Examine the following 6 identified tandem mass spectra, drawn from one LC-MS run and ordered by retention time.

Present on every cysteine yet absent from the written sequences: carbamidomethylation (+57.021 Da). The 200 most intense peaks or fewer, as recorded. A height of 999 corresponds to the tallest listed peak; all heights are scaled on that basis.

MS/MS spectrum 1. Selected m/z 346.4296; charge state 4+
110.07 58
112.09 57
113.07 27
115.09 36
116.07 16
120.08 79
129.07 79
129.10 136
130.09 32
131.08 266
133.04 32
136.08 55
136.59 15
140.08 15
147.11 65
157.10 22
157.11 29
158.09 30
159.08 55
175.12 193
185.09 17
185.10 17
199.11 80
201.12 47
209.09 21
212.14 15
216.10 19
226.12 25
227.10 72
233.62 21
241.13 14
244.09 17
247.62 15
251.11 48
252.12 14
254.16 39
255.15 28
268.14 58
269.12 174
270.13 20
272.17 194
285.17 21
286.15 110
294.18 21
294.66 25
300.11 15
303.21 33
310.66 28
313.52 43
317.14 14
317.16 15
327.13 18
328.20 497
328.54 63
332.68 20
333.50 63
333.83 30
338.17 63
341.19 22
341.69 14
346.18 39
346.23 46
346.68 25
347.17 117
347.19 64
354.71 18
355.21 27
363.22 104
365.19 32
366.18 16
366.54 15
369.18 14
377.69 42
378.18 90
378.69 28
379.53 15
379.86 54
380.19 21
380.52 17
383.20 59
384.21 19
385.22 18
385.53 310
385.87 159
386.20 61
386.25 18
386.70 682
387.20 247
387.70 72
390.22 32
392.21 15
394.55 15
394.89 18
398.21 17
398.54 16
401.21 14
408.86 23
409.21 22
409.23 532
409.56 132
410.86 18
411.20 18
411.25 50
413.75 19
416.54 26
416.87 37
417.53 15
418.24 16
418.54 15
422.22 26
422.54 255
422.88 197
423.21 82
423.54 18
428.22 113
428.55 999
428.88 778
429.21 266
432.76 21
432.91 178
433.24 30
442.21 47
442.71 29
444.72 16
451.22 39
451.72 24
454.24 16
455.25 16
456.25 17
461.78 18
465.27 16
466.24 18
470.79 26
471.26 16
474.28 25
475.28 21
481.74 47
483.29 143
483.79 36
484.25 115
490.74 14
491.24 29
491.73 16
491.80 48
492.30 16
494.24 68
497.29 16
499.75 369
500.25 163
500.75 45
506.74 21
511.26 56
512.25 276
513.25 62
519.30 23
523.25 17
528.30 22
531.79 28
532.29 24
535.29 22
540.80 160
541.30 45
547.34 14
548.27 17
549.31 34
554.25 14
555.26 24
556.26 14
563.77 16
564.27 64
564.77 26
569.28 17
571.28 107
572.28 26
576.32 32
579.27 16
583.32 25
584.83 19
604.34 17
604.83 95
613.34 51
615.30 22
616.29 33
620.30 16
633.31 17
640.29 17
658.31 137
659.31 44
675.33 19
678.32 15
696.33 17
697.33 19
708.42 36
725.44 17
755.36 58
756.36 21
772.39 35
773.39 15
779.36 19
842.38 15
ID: VQ(+0.98)RPEPSCRPR [99%]
Intensity explained: 50% | Backbone bonds with an ion: 9 of 10 | Measured neutral mass: 1381.689 Da
Peaks accounted for:
- y1, 175.12
- y2, 272.17
- y2^2, 136.59
- y4^2, 294.66
- y5, 675.33
- y5^2, 338.17
- y6, 772.39
- y6^2, 386.70
- y7^2, 451.22
- y8^2, 499.75
- y8^3, 333.50
- y9^3, 385.53
- y10^3, 428.55
- b3, 385.22
- y1-H2O, 157.11
- y1-NH3, 158.09
- y2-H2O, 254.16
- y2-NH3, 255.15
- y3-NH3, 411.25
- y4-NH3, 571.28
- y5-NH3, 658.31
- y6-NH3, 755.36
- y6-H2O^2, 377.69
- y6-NH3^2, 378.18
- y7-H2O^2, 442.21
- y8-H2O^2, 490.74
- y8-NH3^2, 491.24
- y9-NH3^2, 569.28
- y10-H2O^2, 633.31
- a2, 201.12
- internal-PS-CO, 157.10
- internal-PS, 185.09
- internal-PE-CO, 199.11
- internal-PE-H2O, 209.09
- internal-PE, 227.10
- internal-Q(+0.98)R, 286.15
- internal-CR, 317.14
- internal-Q(+0.98)RP, 383.20
- internal-Q(+0.98)RPE, 512.25
- imm. R-NH3, 112.09
- imm. C(cam), 133.04
- y8^3 M+1, 333.83
- y6-NH3^2 M+1, 378.69
- internal-Q(+0.98)RP M+1, 384.21
- y9^3 M+1, 385.87
- y9^3 M+2, 386.20
- y6^2 M+1, 387.20
- y6^2 M+2, 387.70
- y10^3 M+1, 428.88
- y10^3 M+2, 429.21
- y7-H2O^2 M+1, 442.71
- y7^2 M+1, 451.72
- y8^2 M+1, 500.25
- y8^2 M+2, 500.75
- internal-Q(+0.98)RPE M+1, 513.25
- y4-NH3 M+1, 572.28
- y5-NH3 M+1, 659.31
- y6-NH3 M+1, 756.36

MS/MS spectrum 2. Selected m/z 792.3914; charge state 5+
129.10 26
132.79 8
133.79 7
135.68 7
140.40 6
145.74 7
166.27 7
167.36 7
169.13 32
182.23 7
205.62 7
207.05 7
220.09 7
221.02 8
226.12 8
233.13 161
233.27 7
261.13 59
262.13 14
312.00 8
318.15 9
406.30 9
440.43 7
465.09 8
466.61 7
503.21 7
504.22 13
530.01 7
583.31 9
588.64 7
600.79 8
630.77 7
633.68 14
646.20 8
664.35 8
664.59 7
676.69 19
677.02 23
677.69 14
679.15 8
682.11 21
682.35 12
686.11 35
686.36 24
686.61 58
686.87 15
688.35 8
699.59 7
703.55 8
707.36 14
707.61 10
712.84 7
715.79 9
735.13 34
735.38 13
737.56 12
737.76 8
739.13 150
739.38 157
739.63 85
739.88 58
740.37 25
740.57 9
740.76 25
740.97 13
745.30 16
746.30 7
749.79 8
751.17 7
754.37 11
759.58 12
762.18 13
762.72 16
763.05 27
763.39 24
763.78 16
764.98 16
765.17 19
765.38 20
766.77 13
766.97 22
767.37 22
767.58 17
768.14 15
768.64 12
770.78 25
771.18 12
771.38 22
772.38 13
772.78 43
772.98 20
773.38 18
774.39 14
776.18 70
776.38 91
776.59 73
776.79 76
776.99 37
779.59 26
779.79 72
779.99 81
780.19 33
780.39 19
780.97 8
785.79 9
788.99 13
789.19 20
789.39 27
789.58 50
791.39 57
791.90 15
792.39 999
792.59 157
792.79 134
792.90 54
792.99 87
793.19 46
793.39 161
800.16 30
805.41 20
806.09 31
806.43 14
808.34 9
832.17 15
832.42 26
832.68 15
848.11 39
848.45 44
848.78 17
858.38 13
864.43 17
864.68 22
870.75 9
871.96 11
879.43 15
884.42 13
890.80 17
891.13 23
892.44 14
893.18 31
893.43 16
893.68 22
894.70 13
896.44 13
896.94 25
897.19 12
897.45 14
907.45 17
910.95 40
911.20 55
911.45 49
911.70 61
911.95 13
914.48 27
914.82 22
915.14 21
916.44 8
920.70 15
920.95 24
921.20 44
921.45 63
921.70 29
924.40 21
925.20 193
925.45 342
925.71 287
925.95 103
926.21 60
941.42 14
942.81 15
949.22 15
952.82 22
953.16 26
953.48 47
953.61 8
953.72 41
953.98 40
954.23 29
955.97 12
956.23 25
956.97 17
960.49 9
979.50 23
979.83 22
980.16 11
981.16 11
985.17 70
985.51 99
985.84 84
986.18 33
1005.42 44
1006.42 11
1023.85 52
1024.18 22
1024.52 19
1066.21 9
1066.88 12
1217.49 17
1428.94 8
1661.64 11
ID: M(+15.99)LGGEEEKDPDAQKKEEERQEALRQQEEERKAK [90%]
Intensity explained: 39% | Backbone bonds with an ion: 14 of 32 | Measured neutral mass: 3956.921 Da
Peaks accounted for:
- y14^2, 871.96
- y15^3, 633.68
- y16^3, 676.69
- y18^3, 762.72
- y19^3, 805.41
- y20^3, 848.11
- y21^3, 890.80
- y22^3, 914.48
- y23^3, 952.82
- y24^3, 985.17
- y26^3, 1066.21
- y31^5, 740.37
- b2, 261.13
- b3, 318.15
- b5, 504.22
- b9, 1005.42
- b9^2, 503.21
- b11, 1217.49
- y1-H2O, 129.10
- b9-CH4SO, 941.42
- a2, 233.13
- precursor-CH4SO^5, 779.59
- precursor-NH3^5, 788.99
- precursor^5, 792.39
- b2 M+1, 262.13
- y16^3 M+1, 677.02
- y31^5 M+1, 740.57
- y31^5 M+2, 740.76
- y31^5 M+3, 740.97
- y18^3 M+1, 763.05
- y18^3 M+2, 763.39
- precursor-CH4SO^5 M+1, 779.79
- precursor-CH4SO^5 M+2, 779.99
- precursor-CH4SO^5 M+3, 780.19
- precursor-NH3^5 M+1, 789.19
- precursor-NH3^5 M+2, 789.39
- precursor^5 M+1, 792.59
- precursor^5 M+2, 792.79
- precursor^5 M+3, 792.99
- y20^3 M+1, 848.45
- y20^3 M+2, 848.78
- y21^3 M+1, 891.13
- y22^3 M+1, 914.82
- y22^3 M+2, 915.14
- y23^3 M+1, 953.16
- y24^3 M+1, 985.51
- y24^3 M+2, 985.84
- y24^3 M+3, 986.18
- b9 M+1, 1006.42

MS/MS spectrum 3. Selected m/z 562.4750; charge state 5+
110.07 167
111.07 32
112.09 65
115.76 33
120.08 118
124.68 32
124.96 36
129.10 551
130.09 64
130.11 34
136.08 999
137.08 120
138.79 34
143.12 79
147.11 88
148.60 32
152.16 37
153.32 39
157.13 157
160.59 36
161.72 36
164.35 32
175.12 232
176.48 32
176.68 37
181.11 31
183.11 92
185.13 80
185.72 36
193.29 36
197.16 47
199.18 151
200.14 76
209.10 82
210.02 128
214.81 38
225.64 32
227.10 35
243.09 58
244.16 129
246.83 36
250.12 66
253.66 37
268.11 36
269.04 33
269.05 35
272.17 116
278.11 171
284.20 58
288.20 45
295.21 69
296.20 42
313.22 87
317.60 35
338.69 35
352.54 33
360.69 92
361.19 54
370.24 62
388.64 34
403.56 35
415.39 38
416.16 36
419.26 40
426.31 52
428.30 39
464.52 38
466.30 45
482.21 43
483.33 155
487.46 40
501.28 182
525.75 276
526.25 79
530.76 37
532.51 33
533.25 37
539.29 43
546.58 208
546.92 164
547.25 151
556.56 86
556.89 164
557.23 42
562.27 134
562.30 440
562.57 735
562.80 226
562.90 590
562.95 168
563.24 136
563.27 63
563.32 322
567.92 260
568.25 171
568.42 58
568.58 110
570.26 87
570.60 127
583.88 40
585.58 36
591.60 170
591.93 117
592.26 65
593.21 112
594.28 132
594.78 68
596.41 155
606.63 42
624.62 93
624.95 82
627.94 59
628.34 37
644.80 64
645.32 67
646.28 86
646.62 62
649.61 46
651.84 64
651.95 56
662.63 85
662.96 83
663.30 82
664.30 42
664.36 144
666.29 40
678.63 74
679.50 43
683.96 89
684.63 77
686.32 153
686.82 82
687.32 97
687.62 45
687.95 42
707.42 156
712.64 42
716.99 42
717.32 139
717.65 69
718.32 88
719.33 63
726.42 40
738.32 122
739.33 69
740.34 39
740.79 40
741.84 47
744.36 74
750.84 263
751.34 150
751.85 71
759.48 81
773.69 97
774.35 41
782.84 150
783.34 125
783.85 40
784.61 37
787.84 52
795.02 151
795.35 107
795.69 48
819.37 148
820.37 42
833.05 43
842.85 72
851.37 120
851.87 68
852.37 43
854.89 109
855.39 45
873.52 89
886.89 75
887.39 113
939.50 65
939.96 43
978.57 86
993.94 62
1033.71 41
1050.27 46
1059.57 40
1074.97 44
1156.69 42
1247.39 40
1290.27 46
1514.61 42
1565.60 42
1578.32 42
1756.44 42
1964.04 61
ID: KAIIGLYNYAHEM(+15.99)THGASDREYPR [99%]
Intensity explained: 36% | Backbone bonds with an ion: 16 of 23 | Measured neutral mass: 2807.339 Da
Peaks accounted for:
- y1, 175.12
- y2, 272.17
- y5^2, 360.69
- y9^2, 525.75
- y10^2, 594.28
- y11^2, 644.80
- y13^2, 782.84
- y14^2, 851.37
- y14^3, 567.92
- y15^2, 886.89
- y15^3, 591.60
- y17^3, 683.96
- y18^3, 738.32
- y20^3, 795.02
- b2, 200.14
- b3, 313.22
- b4, 426.31
- b5, 483.33
- b6, 596.41
- b7, 759.48
- b8, 873.52
- y13-CH4SO^2, 750.84
- y14-CH4SO^2, 819.37
- y14-NH3^2, 842.85
- y15-CH4SO^2, 854.89
- b2-NH3, 183.11
- b3-H2O, 295.21
- b3-NH3, 296.20
- b3-NH3^2, 148.60
- b5-NH3, 466.30
- a6, 568.42
- internal-IIG, 284.20
- imm. H, 110.07
- imm. R-NH3, 112.09
- imm. Y, 136.08
- imm. H M+1, 111.07
- imm. Y M+1, 137.08
- y5^2 M+1, 361.19
- y9^2 M+1, 526.25
- y14^3 M+1, 568.25
- y15^3 M+1, 591.93
- y15^3 M+2, 592.26
- y10^2 M+1, 594.78
- y13-CH4SO^2 M+1, 751.34
- y13-CH4SO^2 M+2, 751.85
- y13^2 M+1, 783.34
- y13^2 M+2, 783.85
- y20^3 M+1, 795.35
- y20^3 M+2, 795.69
- y14^2 M+1, 851.87
- y14^2 M+2, 852.37
- y15-CH4SO^2 M+1, 855.39
- y15^2 M+1, 887.39

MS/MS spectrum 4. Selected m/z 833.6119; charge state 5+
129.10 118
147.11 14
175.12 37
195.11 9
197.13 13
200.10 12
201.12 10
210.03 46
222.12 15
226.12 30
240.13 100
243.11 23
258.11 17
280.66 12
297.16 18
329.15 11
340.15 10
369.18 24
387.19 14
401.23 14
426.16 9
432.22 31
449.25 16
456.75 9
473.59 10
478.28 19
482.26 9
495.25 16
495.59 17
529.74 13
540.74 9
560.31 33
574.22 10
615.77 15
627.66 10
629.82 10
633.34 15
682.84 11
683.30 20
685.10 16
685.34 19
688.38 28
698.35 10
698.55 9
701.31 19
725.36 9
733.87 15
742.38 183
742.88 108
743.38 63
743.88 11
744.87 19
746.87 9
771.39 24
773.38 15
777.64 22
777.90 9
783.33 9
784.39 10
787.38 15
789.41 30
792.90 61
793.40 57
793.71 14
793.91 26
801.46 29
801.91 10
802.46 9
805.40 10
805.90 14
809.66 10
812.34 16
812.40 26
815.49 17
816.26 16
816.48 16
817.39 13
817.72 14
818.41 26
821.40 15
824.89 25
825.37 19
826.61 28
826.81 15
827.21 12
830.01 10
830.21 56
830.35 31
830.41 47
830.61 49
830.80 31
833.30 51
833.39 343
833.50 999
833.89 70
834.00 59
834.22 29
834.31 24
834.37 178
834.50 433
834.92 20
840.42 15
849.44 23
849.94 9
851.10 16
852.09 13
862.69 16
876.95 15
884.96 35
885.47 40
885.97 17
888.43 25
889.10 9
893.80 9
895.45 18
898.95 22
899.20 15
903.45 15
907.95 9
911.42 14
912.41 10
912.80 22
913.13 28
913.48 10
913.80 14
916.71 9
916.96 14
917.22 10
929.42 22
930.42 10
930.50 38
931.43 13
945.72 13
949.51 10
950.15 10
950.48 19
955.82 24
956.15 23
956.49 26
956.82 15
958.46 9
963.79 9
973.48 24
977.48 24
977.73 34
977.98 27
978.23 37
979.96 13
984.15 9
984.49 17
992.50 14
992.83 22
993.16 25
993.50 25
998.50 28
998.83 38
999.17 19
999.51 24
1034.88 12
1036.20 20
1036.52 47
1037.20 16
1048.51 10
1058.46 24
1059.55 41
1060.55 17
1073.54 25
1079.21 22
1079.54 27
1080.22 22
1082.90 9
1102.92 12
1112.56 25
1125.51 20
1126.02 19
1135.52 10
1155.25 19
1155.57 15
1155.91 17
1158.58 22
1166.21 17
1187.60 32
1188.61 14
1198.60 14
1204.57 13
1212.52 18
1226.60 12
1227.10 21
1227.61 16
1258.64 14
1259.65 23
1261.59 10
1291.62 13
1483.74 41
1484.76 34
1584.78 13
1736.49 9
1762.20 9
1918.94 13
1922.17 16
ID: EKEDAQEVELQEGKVHSESDKAITPQAQEELQKQER [99%]
Intensity explained: 36% | Backbone bonds with an ion: 24 of 35 | Measured neutral mass: 4163.023 Da
Peaks accounted for:
- y1, 175.12
- y3, 432.22
- y4, 560.31
- y4^2, 280.66
- y5, 688.38
- y6, 801.46
- y6^2, 401.23
- y7, 930.50
- y8, 1059.55
- y9, 1187.60
- y10, 1258.64
- y10^2, 629.82
- y12, 1483.74
- y12^2, 742.38
- y12^3, 495.25
- y13, 1584.78
- y13^2, 792.90
- y14^2, 849.44
- y15^2, 884.96
- y21^2, 1226.60
- y22^3, 851.10
- y23^3, 893.80
- y24^3, 912.80
- y25^3, 955.82
- y26^3, 998.50
- y27^3, 1036.20
- y28^3, 1079.21
- y30^3, 1155.25
- b3, 387.19
- b6, 701.31
- b7, 830.35
- b8, 929.42
- b9, 1058.46
- b9^2, 529.74
- y7-H2O^2, 456.75
- y11-NH3^2, 685.34
- y12-NH3^2, 733.87
- y13-NH3^2, 784.39
- b2-H2O, 240.13
- b3-H2O, 369.18
- b6-H2O, 683.30
- b7-H2O, 812.34
- b8-H2O, 911.42
- b20-H2O^2, 1125.51
- precursor-H2O^5, 830.01
- precursor-NH3^5, 830.21
- internal-AQ, 200.10
- internal-PQ, 226.12
- internal-QE, 258.11
- internal-PQA, 297.16
- internal-AQE, 329.15
- y12^3 M+1, 495.59
- y12^2 M+1, 742.88
- y12^2 M+2, 743.38
- y12^2 M+3, 743.88
- y13^2 M+1, 793.40
- y13^2 M+2, 793.91
- y6 M+1, 802.46
- precursor-NH3^5 M+1, 830.41
- precursor-NH3^5 M+2, 830.61
- precursor-NH3^5 M+3, 830.80
- y14^2 M+1, 849.94
- y15^2 M+1, 885.47
- y15^2 M+2, 885.97
- y24^3 M+1, 913.13
- y24^3 M+2, 913.48
- b8 M+1, 930.42
- y25^3 M+1, 956.15
- y25^3 M+2, 956.49
- y25^3 M+3, 956.82
- y26^3 M+1, 998.83
- y26^3 M+2, 999.17
- y26^3 M+3, 999.51
- y27^3 M+1, 1036.52
- y8 M+1, 1060.55
- y28^3 M+1, 1079.54
- b20-H2O^2 M+1, 1126.02
- y30^3 M+1, 1155.57
- y30^3 M+2, 1155.91
- y9 M+1, 1188.61
- y21^2 M+1, 1227.10

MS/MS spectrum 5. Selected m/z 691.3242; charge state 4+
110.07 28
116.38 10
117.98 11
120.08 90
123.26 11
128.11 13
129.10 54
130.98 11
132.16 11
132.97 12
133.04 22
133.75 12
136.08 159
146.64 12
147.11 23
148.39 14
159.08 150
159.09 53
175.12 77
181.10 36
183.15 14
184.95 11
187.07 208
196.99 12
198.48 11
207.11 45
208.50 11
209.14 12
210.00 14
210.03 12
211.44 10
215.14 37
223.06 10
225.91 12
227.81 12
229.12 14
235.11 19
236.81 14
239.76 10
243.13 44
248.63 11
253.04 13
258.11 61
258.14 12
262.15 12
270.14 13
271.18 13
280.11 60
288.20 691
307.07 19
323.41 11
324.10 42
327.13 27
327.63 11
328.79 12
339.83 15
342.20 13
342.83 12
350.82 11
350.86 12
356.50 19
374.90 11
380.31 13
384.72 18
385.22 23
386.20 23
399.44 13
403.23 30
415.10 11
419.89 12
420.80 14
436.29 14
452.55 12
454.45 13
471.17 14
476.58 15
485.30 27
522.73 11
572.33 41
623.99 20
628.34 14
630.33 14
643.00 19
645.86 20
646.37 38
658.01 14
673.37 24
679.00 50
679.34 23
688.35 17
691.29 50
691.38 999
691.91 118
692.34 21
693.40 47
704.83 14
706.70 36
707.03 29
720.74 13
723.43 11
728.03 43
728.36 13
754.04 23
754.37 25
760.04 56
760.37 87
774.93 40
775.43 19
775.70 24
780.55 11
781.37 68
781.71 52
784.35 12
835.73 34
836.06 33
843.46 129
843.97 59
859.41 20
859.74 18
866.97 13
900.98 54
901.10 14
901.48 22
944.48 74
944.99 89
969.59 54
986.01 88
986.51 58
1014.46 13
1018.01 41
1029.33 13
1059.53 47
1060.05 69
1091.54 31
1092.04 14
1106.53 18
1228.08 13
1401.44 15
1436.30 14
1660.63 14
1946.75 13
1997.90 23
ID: DAAYCFM(+15.99)SDHYLEVLREPAVFGR [99%]
Intensity explained: 34% | Backbone bonds with an ion: 13 of 22 | Measured neutral mass: 2761.268 Da
Peaks accounted for:
- y1, 175.12
- y6, 646.37
- y10^2, 572.33
- y12^2, 693.40
- y13^2, 774.93
- y14^2, 843.46
- y15^2, 900.98
- y16^2, 944.48
- y17^2, 1018.01
- y17^3, 679.00
- y18^2, 1091.54
- y18^3, 728.03
- y19^3, 781.37
- y20^3, 835.73
- y21^3, 859.41
- b2, 187.07
- b3, 258.11
- y11-NH3^2, 628.34
- y17-CH4SO^2, 986.01
- a2, 159.08
- internal-LEV, 342.20
- internal-YCF, 471.17
- imm. H, 110.07
- imm. F, 120.08
- imm. C(cam), 133.04
- imm. Y, 136.08
- y17^3 M+1, 679.34
- y18^3 M+1, 728.36
- y13^2 M+1, 775.43
- y19^3 M+1, 781.71
- y20^3 M+1, 836.06
- y14^2 M+1, 843.97
- y15^2 M+1, 901.48
- y16^2 M+1, 944.99
- y17-CH4SO^2 M+1, 986.51
- y18^2 M+1, 1092.04

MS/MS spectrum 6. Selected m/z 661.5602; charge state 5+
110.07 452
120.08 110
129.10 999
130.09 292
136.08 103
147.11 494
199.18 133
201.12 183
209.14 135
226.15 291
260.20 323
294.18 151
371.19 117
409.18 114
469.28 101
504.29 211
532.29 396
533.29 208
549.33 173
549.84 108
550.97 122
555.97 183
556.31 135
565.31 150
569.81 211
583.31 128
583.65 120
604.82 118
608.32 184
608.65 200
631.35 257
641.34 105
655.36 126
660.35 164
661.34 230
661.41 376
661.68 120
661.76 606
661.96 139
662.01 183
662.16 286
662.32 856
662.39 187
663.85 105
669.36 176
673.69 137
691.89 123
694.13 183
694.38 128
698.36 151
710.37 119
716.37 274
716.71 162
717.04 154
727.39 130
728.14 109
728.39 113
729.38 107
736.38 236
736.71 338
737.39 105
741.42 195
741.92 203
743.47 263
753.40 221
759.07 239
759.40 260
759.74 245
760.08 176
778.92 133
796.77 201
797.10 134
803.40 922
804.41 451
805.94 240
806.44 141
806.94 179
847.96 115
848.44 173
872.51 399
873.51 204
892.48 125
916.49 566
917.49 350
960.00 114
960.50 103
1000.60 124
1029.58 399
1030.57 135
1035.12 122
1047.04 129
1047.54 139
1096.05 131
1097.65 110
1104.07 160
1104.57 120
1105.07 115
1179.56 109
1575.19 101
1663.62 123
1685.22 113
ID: (-17.03)-QGLLHVGDIIKEVNGHEVGNNPKELQELLK [99%]
Intensity explained: 62% | Backbone bonds with an ion: 18 of 29 | Measured neutral mass: 3302.765 Da
Peaks accounted for:
- y1, 147.11
- y2, 260.20
- y6, 743.47
- y7, 872.51
- y8, 1000.60
- y9, 1097.65
- y9^2, 549.33
- y12^2, 691.89
- y13^2, 741.42
- y14^2, 805.94
- y15^3, 583.31
- y17^2, 960.00
- y19^3, 716.37
- y20^3, 759.07
- y21^3, 796.77
- b5, 532.29
- b6, 631.35
- b8, 803.40
- b9, 916.49
- b10, 1029.58
- b15^2, 778.92
- b16^3, 565.31
- b17^3, 608.32
- b18^3, 641.34
- b20^2, 1047.04
- b20^3, 698.36
- b21^2, 1104.07
- b21^3, 736.38
- y1-H2O, 129.10
- y1-NH3, 130.09
- a5, 504.29
- internal-PK, 226.15
- internal-ELQ, 371.19
- internal-HVGD, 409.18
- imm. H, 110.07
- b5 M+1, 533.29
- y9^2 M+1, 549.84
- y15^3 M+1, 583.65
- b17^3 M+1, 608.65
- y19^3 M+1, 716.71
- y19^3 M+2, 717.04
- b21^3 M+1, 736.71
- y13^2 M+1, 741.92
- y20^3 M+1, 759.40
- y20^3 M+2, 759.74
- y20^3 M+3, 760.08
- y21^3 M+1, 797.10
- b8 M+1, 804.41
- y7 M+1, 873.51
- b9 M+1, 917.49
- b10 M+1, 1030.57
- b20^2 M+1, 1047.54
- b21^2 M+1, 1104.57
- b21^2 M+2, 1105.07

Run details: Species of origin: Homo sapiens. Proteolytic enzyme: trypsin. These are HCD spectra.